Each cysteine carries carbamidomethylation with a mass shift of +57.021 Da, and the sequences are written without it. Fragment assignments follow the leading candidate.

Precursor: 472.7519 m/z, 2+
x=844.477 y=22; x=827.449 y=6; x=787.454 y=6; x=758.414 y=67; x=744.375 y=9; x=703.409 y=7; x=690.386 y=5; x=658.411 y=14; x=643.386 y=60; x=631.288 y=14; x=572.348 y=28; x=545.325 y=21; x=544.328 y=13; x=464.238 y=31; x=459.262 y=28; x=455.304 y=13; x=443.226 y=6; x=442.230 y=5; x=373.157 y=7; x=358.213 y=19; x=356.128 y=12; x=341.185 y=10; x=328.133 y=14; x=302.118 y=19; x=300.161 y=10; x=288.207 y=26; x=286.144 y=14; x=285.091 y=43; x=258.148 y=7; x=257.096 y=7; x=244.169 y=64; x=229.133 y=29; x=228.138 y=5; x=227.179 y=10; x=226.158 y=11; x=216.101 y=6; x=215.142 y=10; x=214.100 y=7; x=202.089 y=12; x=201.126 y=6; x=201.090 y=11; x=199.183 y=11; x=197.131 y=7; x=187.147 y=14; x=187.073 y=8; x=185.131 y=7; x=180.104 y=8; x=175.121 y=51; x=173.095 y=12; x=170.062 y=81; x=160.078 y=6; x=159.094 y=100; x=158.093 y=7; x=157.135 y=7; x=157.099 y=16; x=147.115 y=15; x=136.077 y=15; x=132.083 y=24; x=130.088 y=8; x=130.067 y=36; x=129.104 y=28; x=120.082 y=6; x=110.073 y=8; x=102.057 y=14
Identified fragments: 147.115 is y1 | 244.169 is y2 | 358.213 is y3 | 459.262 is y4 | 572.348 is y5 | 643.386 is y6 | 758.414 is y7 | 302.118 is b2 | 373.157 is b3 | 129.104 is y1-H2O | 130.088 is y1-NH3 | 226.158 is y2-H2O | 341.185 is y3-NH3 | 464.238 is precursor-NH3^2+ | 300.161 is int DAL | 159.094 is W immonium
Peptide: WDALTNPK (confidence 0.99)
Modifications: none; Calculated mass: 943.4763 Da; Bond coverage: 7 of 7; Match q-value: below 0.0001; Precursor neutral mass: 943.489 Da

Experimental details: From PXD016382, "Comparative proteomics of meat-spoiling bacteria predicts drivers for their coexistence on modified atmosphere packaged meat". Sample conditions: material: bacterial cells; medium: meat simulation medium; time: exponential growth phase. Enzyme used for proteolysis: trypsin. The instrument was Q Exactive HF-X, and the fragmentation method was HCD.